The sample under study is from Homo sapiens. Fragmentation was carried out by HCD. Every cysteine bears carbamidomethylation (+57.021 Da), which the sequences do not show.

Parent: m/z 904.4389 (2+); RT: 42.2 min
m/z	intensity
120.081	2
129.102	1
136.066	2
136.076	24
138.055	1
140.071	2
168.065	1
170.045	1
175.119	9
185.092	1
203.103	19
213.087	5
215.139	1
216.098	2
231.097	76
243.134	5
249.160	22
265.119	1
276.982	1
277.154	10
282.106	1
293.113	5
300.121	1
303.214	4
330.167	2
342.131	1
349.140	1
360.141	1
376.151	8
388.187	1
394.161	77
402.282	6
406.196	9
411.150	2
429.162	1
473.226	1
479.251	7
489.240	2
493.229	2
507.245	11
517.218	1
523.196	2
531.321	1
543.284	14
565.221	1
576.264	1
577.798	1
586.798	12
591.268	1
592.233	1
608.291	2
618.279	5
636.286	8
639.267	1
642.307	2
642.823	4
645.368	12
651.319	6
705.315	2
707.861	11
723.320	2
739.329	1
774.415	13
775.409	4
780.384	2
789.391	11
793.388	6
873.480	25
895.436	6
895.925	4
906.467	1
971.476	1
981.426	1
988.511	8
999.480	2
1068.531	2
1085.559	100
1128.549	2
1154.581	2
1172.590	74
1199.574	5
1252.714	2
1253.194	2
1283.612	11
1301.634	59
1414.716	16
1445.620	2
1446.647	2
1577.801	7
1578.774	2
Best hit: TEYIESPDVENEVKR
ID confidence: confident, 99%
Monoisotopic mass: 1806.8636 Da; Organism: Homo sapiens; Residues the ladder does not order: T1-E2
Peak identities: 1085.559 [y9] | 394.161 [b3] | 231.097 [b2] | 1172.590 [y10] | 1301.634 [y11] | 873.480 [y7] | 136.076 [immonium Y] | 249.160 [int(YI-28)] | 203.103 [a2] | 1414.716 [y12] | 543.284 [y9(2+)] | 774.415 [y6] | 645.368 [y5] | 586.798 [y10(2+)] | 707.861 [y12(2+)] | 507.245 [b4] | 1283.612 [y11-18] | 789.391 [y13(2+)] | 277.154 [int(YI)] | 406.196 [int(EYI)] | 175.119 [y1] | 988.511 [y8] | 636.286 [b5] | 376.151 [b3-18] | 479.251 [a4] | 651.319 [y11(2+)] | 402.282 [y3] | 895.436 [prec-18(2+)] | 243.134 [int(IE)] | 618.279 [b5-18] | 213.087 [b2-18] | 293.113 [int(EY)] | 895.925 [prec-17(2+)] | 303.214 [y2] | 608.291 [a5] | 723.320 [b6] | 1154.581 [y10-18] | 330.167 [int(IES)] | 705.315 [b6-18] | 493.229 [int(YIES)] | 780.384 [y13-18(2+)] | 1068.531 [y9-17] | 971.476 [y8-17] | 388.187 [int(EYI-18)] | 531.321 [y4] | 215.139 [int(IE-28)] | 577.798 [y10-18(2+)] | 300.121 [int(SPD)] | 185.092 [int(SP)] | 429.162 [int(ESPD)] | 265.119 [int(EY-28)] | 282.106 [int(SPD-18)]